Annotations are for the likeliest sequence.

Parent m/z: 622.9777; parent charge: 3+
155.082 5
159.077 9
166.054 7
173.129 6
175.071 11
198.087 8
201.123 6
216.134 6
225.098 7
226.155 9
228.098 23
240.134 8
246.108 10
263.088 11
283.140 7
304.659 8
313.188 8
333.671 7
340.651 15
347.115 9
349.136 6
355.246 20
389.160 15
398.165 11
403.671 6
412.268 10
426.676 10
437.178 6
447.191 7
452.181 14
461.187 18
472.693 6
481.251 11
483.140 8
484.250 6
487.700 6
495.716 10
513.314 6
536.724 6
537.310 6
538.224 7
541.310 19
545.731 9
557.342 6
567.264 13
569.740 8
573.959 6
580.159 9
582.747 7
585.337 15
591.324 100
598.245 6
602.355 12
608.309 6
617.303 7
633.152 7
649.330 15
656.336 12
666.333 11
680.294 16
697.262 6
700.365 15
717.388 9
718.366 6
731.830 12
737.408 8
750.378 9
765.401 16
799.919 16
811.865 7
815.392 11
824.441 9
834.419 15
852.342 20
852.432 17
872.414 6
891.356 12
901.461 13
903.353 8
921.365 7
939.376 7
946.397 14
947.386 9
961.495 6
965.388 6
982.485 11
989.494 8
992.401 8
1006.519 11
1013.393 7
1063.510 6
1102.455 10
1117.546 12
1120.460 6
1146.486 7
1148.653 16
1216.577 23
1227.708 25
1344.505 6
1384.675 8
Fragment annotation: 852.432 is b8, 765.401 is b7, 834.419 is b8-H2O, 649.330 is y6, 567.264 is b5, 1117.546 is b10, 666.333 is b6, 750.378 is y7, 824.441 is a8, 1384.675 is b13-H2O, 989.494 is b9, 737.408 is a7, 617.303 is precursor-NH3+++, 333.671 is b6++, 961.495 is a9
Match: SRHGEVVSHQTPSKGNF [90%]
PTMs: none
Intensity explained: 15%
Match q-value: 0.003
Source protein: Nucleoporin NUP35 (npp-19, Q09601)
Taxon: Caenorhabditis elegans
Order not fixed by the main ion series: S1-E5, P12-F17

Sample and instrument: Derived from Caenorhabditis elegans. The study asks whether the disordered C-terminal domain of the synaptonemal complex protein SYP-4 carries phosphorylation sites that regulate meiotic crossovers in C. elegans. HA-tagged SYP-4 was immunoprecipitated from meiotic nuclei of synchronised young adults (three biological replicates; two trypsin-digested, one chymotrypsin-digested) and analysed for phosphosites. There are no treatment or genotype comparisons. Experimental condition: strain: syp-4::ha(ie29); gfp::cosa-1(meIs8); genotype: HA-tagged SYP-4, GFP-tagged COSA-1; material: meiotic nuclei from germline; time: young adult (48 hours after L1); medium: peptone-enriched nematode growth medium with E. coli OP50; treatment: bait: anti-HA antibody (SYP-4::HA); extract: anti-HA immunoprecipitation, in-gel digestion. enzyme=chymotrypsin.